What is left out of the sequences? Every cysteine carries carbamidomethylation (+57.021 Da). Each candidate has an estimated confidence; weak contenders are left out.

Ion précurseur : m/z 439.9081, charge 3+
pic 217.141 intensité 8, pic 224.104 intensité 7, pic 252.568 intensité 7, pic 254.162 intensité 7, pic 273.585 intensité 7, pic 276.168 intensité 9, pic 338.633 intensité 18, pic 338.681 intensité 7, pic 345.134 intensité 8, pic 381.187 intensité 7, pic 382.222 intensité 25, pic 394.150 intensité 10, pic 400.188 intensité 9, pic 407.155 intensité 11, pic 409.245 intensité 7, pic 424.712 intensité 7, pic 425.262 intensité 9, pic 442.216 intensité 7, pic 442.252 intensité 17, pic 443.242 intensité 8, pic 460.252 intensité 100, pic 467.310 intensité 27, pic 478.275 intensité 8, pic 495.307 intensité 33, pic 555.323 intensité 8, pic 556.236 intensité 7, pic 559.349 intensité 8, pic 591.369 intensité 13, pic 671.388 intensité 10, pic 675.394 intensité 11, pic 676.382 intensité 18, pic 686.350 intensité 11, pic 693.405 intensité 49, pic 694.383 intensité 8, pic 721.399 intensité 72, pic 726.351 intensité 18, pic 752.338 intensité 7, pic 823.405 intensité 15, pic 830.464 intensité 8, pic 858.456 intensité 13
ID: RPQLPEHPSTR
P(correct): 99%
PTMs: none
Theoretical neutral mass: 1316.6949 Da
Mass error: +5.7 ppm
Cleavages seen: 7 of 10
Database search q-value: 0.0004
Measured neutral mass: 1316.702 Da
Stretches of unproven order: R1-P2, P8-S9, T10-R11
Peak labels: b2 (254.16) | y2 (276.17) | b3 (382.22) | y4 (460.25) | a4 (467.31) | b4-NH3 (478.28) | b4 (495.31) | a6 (693.41) | b6 (721.40) | y6 (726.35) | y7 (823.41) | a7 (830.46) | b7 (858.46)

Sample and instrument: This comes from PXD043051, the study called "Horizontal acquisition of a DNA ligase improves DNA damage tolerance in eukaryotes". Organism of origin: Adineta vaga. Sample details: material: whole animal soluble protein extract. The proteins had been digested by trypsin. Instrument = timsTOF Pro.